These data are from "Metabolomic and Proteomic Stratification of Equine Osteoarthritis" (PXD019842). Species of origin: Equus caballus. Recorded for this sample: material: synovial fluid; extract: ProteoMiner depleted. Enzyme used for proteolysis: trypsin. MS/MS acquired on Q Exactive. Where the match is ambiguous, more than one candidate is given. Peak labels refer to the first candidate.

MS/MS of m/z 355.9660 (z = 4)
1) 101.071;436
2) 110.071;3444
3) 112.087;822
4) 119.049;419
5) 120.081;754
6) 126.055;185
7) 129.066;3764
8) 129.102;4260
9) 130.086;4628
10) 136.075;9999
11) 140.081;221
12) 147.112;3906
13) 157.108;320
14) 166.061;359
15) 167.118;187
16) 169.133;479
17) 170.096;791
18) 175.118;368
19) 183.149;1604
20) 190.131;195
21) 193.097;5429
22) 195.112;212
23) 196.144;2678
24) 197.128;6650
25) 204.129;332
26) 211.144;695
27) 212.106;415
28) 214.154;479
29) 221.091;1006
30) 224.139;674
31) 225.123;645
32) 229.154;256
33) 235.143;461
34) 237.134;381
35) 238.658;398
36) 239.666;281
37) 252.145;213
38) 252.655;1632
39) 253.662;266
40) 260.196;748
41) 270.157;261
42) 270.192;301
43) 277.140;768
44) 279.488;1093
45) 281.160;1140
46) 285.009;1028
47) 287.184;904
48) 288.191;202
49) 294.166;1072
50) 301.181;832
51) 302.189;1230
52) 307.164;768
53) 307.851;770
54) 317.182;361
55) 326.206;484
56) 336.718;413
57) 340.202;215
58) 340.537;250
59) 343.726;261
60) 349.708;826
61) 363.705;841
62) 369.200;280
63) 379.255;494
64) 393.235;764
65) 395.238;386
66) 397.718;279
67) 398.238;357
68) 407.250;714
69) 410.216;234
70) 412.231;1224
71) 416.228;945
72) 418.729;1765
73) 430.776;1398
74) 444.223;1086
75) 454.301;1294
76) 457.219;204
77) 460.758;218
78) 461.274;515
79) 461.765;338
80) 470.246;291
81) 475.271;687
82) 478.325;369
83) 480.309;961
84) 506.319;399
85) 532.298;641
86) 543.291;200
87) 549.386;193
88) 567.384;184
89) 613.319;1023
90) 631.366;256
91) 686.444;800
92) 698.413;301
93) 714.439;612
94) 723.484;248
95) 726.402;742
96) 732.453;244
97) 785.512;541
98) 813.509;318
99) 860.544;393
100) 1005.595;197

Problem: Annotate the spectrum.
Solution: imm Y 136.075, y_1-NH3 130.086, y_1-H2O 129.102, y_1 147.112, imm H 110.071, b_7-H2O^2 418.729, y_7^2 430.776, y_4 454.301, b_3-H2O 281.160, b_4-H2O 444.223, y_8^2 480.309, imm R-NH3 112.087, internal-VHR 393.235, y_2 260.196, internal-HRL 407.250, b_8-H2O^2 475.271, b_2-H2O 224.139, b_2-NH3 225.123, a_2 214.154, a_1 101.071, internal-VHRL 506.319, y_7 860.544, y_6 723.484, internal-GYVH 457.219, b_5-H2O 543.291, y_5 567.384

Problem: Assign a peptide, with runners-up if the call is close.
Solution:
1) QIGYVHRLPPLK (0.99)

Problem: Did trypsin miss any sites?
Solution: Cleavage did not occur after R7; the total is 1.

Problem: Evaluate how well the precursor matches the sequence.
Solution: By calculation the m/z is 355.9660, which means an error of -0.1 ppm.